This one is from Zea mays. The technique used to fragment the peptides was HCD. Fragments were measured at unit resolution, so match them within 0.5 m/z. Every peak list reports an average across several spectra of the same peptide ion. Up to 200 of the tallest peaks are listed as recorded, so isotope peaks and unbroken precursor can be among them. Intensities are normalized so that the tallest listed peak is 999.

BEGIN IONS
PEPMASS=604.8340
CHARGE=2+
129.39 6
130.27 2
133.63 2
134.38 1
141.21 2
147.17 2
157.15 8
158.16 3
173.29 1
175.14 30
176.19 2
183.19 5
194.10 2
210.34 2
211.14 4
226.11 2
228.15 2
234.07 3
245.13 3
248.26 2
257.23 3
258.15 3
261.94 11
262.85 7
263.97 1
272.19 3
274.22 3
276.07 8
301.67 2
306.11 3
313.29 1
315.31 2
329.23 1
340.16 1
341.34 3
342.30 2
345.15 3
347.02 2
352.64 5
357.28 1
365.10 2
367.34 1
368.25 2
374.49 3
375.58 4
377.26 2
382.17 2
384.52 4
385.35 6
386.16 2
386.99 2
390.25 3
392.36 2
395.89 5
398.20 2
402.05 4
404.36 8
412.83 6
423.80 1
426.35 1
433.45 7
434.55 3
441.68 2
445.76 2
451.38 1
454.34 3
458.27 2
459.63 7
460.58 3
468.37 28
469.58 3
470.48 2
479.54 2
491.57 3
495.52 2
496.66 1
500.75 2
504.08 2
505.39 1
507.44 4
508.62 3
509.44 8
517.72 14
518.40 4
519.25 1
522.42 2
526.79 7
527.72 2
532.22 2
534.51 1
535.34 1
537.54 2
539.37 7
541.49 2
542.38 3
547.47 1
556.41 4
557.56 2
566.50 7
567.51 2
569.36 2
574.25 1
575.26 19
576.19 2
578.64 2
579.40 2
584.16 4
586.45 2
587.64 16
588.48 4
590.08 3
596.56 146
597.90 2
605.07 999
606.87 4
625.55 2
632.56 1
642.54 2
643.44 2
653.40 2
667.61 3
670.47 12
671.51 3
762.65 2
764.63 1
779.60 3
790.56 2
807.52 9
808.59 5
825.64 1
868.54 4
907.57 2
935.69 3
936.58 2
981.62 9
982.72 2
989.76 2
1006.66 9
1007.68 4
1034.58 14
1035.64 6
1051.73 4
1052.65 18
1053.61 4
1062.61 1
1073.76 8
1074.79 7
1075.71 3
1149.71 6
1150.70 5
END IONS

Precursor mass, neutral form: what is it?
In daltons, 1207.653, from (m/z − 1.00728) × 2.

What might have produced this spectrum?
{"RALSNQHQVR": "99%"}

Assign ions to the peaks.
y1-18 (157.15) | y1 (175.14) | b2-17 (211.14) | y2-17 (257.23) | y2 (274.22) | y3-17 (385.35) | b8(2+) (468.37) | y4 (539.37) | b5 (542.38) | b6 (670.47) | b6 iso1 (671.51) | b7 (807.52) | b7 iso1 (808.59) | y7 (868.54) | b8 (935.69) | b8 iso1 (936.58) | y8 (981.62) | y8 iso1 (982.72) | a9 (1006.66) | b9 (1034.58) | b9 iso1 (1035.64) | y9 (1052.65) | y9 iso1 (1053.61)